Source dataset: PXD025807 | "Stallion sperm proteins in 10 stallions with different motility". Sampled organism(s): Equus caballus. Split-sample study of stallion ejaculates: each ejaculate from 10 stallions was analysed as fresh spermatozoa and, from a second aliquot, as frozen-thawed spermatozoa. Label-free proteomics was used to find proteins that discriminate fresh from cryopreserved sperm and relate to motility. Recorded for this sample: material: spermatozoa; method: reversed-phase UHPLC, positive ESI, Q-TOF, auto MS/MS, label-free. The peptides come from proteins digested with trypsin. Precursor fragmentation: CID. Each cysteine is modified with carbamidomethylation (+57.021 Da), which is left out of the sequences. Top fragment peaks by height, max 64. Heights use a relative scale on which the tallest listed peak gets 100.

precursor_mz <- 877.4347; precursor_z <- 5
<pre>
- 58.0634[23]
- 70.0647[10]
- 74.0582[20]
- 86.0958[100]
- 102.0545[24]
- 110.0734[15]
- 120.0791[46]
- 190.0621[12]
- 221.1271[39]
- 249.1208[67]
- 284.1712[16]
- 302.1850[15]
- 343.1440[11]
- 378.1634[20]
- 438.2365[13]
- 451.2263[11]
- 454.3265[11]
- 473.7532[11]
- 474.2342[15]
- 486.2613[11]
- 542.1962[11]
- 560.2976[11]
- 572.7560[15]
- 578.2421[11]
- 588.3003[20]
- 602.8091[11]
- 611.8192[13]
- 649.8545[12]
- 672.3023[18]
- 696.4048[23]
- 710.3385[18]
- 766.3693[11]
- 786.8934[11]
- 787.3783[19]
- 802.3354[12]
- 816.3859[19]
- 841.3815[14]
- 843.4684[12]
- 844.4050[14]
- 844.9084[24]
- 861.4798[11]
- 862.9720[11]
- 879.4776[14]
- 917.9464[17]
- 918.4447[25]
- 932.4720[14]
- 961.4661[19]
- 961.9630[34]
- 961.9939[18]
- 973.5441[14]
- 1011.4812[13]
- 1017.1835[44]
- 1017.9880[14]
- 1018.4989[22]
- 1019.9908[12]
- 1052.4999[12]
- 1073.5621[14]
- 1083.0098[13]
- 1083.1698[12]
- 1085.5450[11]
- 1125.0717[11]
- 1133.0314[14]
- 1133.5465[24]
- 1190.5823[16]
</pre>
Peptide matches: {"TFEPLPFLQFINLGCNLLTELSFGTFQAWHGMQ(deam)FLHK": "doubtful", "TFEPLPFLQFINLGCNLLTELSFGTFQ(deam)AWHGMQFLHK": "doubtful", "TFEPLPFLQFIN(deam)LGCNLLTELSFGTFQAWHGMQFLHK": "doubtful", "TFEPLPFLQFINLGCNLLTELSFGTFQAWHGMQFLHK picked at isotope +1": "doubtful"}
Fragment matches (best match):
<pre>
- 58.0634[23] <?>
- 70.0647[10] <Imm-P>
- 74.0582[20] <?>
- 86.0958[100] <Imm-L/I>
- 102.0545[24] <Imm-E>
- 110.0734[15] <Imm-H>
- 120.0791[46] <Imm-F>
- 190.0621[12] <?>
- 221.1271[39] <a2>
- 249.1208[67] <b2>
- 284.1712[16] <y2>
- 302.1850[15] <?>
- 343.1440[11] <?>
- 378.1634[20] <b3>
- 438.2365[13] <?>
- 451.2263[11] <?>
- 454.3265[11] <?>
- 473.7532[11] <?>
- 474.2342[15] <?>
- 486.2613[11] <?>
- 542.1962[11] <?>
- 560.2976[11] <?>
- 572.7560[15] <?>
- 578.2421[11] <?>
- 588.3003[20] <b5>
- 602.8091[11] <?>
- 611.8192[13] <?>
- 649.8545[12] <?>
- 672.3023[18] <?>
- 696.4048[23] <PLPFLQ internal>
- 710.3385[18] <?>
- 766.3693[11] <?>
- 786.8934[11] <?>
- 787.3783[19] <y6-NH3>
- 802.3354[12] <?>
- 816.3859[19] <y13(2+)>
- 841.3815[14] <?>
- 843.4684[12] <?>
- 844.4050[14] <y7-NH3>
- 844.9084[24] <y14(2+)>
- 861.4798[11] <?>
- 862.9720[11] <?>
- 879.4776[14] <?>
- 917.9464[17] <?>
- 918.4447[25] <y15(2+)>
- 932.4720[14] <?>
- 961.4661[19] <?>
- 961.9630[34] <y16(2+)>
- 961.9939[18] <?>
- 973.5441[14] <?>
- 1011.4812[13] <?>
- 1017.1835[44] <?>
- 1017.9880[14] <?>
- 1018.4989[22] <y17(2+)>
- 1019.9908[12] <?>
- 1052.4999[12] <?>
- 1073.5621[14] <b9>
- 1083.0098[13] <y18(2+)>
- 1083.1698[12] <?>
- 1085.5450[11] <?>
- 1125.0717[11] <?>
- 1133.0314[14] <?>
- 1133.5465[24] <y19(2+)>
- 1190.5823[16] <?>
</pre>